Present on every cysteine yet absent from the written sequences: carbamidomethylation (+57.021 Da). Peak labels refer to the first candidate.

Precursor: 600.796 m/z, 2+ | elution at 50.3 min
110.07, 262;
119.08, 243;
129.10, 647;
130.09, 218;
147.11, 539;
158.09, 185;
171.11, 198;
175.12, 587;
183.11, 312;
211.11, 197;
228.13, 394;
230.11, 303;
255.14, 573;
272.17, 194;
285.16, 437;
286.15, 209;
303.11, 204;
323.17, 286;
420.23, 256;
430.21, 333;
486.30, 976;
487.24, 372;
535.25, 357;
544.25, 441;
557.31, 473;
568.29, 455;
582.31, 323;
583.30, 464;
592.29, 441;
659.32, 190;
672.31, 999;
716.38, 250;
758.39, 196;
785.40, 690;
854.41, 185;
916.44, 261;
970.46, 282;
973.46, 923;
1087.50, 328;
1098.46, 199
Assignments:
- y1+, 147.11
- y3+, 420.23
- y4+, 535.25
- y5+, 672.31
- y6+, 785.40
- y7+, 916.44
- y8+, 973.46
- y8++, 487.24
- y9+, 1087.50
- y9++, 544.25
- b2+, 228.13
- b3+, 285.16
- y1-H2O+, 129.10
- y1-NH3+, 130.09
- b2-NH3+, 211.11
- p-NH3++, 592.29
- internal NGM, 303.11
- immonium H, 110.07
Leading candidate: LNGMIHDCLK (very strong, 99%)
Formula: C50H85N15O15S2
Monoisotopic mass: 1199.5791 Da
Share of listed intensity explained: 52%
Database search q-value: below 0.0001
Measured neutral mass: 1199.577 Da

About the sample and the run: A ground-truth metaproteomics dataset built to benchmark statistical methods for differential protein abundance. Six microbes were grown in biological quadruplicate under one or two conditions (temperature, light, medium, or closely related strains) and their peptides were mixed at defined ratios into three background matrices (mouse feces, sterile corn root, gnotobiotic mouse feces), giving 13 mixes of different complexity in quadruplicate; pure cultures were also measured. Proteins were subjected to digestion with trypsin. Mass spectrometer: Orbitrap Exploris 480. Fragmentation method: HCD.